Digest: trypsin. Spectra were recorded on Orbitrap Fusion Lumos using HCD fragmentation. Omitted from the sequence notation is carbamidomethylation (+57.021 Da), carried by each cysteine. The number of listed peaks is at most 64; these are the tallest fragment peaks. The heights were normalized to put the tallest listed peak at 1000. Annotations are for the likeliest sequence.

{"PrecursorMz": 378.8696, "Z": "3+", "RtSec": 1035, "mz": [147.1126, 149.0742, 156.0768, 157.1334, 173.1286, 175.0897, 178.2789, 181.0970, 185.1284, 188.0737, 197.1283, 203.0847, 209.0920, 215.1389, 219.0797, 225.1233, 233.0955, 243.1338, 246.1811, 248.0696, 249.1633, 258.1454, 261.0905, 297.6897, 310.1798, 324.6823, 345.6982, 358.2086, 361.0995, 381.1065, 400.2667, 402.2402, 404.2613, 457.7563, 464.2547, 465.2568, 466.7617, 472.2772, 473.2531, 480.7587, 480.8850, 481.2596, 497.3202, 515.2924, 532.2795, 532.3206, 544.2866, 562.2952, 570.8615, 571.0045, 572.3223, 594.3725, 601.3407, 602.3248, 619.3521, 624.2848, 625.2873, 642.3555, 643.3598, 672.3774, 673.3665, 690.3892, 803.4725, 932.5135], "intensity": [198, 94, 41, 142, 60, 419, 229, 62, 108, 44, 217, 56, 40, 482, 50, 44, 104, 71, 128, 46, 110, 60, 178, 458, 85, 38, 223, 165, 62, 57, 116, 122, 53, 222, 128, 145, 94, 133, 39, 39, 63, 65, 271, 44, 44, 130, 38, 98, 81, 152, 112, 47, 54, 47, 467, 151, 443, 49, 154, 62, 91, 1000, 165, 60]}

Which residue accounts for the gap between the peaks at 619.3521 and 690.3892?
The spacing of 71.0371 matches alanine (A), whose residue mass is 71.0371.

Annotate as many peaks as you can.
147.11 is y1 | 404.26 is y3 | 532.32 is y4 | 619.35 is y5 | 310.18 is y5^2 | 690.39 is y6 | 345.70 is y6^2 | 803.47 is y7 | 402.24 is y7^2 | 932.51 is y8 | 466.76 is y8^2 | 532.28 is y9^2 | 203.08 is b2 | 515.29 is y4-17 | 601.34 is y5-18 | 602.32 is y5-17 | 672.38 is y6-18 | 673.37 is y6-17 | 457.76 is y8-18^2 | 175.09 is a2 | 157.13 is int IA-28 | 185.13 is int IA | 215.14 is int EI-28 | 225.12 is int EI-18 | 233.10 is int ME-28 | 243.13 is int EI | 261.09 is int ME

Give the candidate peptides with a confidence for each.
AMEIASQRTK [99%]